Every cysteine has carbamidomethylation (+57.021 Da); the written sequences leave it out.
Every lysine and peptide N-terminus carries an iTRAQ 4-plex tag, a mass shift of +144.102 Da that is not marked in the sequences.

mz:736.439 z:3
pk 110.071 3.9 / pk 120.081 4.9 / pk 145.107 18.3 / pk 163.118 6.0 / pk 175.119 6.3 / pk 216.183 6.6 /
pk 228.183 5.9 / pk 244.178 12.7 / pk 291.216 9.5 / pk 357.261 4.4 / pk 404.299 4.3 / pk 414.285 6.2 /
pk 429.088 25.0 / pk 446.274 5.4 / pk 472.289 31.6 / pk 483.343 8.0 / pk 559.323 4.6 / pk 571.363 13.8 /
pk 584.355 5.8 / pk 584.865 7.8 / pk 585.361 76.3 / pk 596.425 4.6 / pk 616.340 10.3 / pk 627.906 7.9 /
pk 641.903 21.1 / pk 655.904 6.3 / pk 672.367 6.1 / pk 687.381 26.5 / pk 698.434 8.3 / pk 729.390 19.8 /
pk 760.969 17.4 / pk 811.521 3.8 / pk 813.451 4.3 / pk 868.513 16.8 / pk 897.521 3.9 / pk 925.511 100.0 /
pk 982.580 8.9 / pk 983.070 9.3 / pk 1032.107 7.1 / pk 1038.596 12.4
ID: VLDSGAPIKIPVGPETLGR
Probability: 0.99
Theoretical neutral mass: 2206.2929 Da | Cleavages seen: 13 of 18 | Protein match: ATP synthase F(1) complex subunit beta, mitochondrial (ATP5F1B, P06576) | Position in protein: 125-143 | Measured neutral mass: 2206.295 Da | Stretches of unproven order: P7-I8, P11-V12, P14-E15, T16-G18
Labelled peaks:
925.511,y9
585.361,b9++
472.289,b3
687.381,b6
641.903,b10++
729.390,y7
760.969,y13++
868.513,y16++
244.178,b1
1038.596,y10
616.340,b5
483.343,internal-PIK
216.183,a1
655.904,y11++
175.119,y1
672.367,y6
446.274,y4
596.425,internal-PIKI
559.323,b4
357.261,b2
897.521,b8

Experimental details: The analysed material came from Homo sapiens. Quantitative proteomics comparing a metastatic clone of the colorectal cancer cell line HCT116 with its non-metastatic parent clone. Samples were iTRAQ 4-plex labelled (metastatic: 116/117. Recorded for this sample: strain: HCT116; material: cells; health: colorectal cancer; itraq mix: metastatic clone (116, 117) vs non-metastatic parent clone (114, 115). Enzymatic digestion was performed using trypsin. Acquisition instrument: LTQ Orbitrap Velos.